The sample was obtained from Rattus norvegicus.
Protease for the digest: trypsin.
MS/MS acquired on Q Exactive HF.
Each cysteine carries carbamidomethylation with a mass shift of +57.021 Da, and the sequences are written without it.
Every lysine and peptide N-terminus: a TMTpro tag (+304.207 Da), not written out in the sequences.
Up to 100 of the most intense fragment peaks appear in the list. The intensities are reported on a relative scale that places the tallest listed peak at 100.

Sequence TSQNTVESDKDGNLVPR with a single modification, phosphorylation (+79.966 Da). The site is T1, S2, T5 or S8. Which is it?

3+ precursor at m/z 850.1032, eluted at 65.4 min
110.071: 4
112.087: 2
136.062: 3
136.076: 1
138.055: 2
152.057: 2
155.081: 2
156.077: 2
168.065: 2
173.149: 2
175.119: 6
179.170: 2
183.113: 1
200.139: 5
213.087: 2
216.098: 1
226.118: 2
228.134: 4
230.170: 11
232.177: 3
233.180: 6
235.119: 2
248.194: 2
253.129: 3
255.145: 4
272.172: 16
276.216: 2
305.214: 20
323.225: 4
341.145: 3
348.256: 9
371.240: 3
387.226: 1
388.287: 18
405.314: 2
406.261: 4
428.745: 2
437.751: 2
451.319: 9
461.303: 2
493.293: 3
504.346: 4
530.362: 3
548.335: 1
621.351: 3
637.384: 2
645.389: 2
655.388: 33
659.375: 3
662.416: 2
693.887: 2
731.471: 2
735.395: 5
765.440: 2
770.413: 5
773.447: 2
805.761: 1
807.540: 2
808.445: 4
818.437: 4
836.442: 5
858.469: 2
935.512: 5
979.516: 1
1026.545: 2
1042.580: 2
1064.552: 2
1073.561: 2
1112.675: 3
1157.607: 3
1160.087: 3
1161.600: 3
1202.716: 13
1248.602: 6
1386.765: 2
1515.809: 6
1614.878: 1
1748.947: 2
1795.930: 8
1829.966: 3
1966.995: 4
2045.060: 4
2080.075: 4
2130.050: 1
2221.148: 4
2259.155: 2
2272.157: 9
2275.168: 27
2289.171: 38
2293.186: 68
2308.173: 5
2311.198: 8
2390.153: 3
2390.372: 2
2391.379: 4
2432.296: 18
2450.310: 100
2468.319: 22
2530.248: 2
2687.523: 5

Agreement with b5 at 836.442, b6 at 935.512 and b7 at 1064.552 is found for S8 but not for T5. With the modification on S8 there is a fit to b4 at 735.395, b5 at 836.442 and b6 at 935.512; with it on S2 there is not. Looking at b4 at 735.395, b5 at 836.442 and b6 at 935.512, the match is with S8, not with T1. The modification is located at S8, i.e. TSQNTVES(ph)DKDGNLVPR.

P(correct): 99%
Annotated peaks: 112.09: imm R-NH3, 175.12: y1, 255.15: y2-NH3, 272.17: y2, 305.21: intact tag, 371.24: y3, 406.26: b1, 493.29: b2, 621.35: b3, 655.39: y6, 659.38: y9 2+, 693.89: y10-H3PO4 2+, 735.40: b4, 770.41: y7, 808.45: a5, 818.44: b5-H2O, 836.44: b5, 858.47: y13-H3PO4 2+, 935.51: b6, 979.52: y15-H3PO4 2+, 1064.55: b7, 1202.72: y8, 1248.60: b9-H3PO4, 1386.77: y10-H3PO4, 1515.81: y11-H3PO4, 1614.88: y12-H3PO4, 1795.93: b11-H3PO4, 1829.97: y14-H3PO4, 1967.00: b13-H3PO4, 2045.06: y16-H3PO4, 2080.08: b14-H3PO4